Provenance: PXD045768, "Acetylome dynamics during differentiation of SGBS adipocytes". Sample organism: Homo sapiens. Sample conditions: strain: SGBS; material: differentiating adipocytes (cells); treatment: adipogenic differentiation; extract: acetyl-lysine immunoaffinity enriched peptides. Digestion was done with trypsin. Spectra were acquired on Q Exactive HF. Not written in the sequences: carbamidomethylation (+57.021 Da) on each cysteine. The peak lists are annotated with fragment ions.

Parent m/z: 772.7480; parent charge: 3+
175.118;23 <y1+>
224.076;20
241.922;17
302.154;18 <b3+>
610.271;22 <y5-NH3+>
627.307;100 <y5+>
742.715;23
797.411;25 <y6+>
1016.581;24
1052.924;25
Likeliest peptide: MGLVDQLVEPLGPGLK[Acetyl]PPEER (0.60)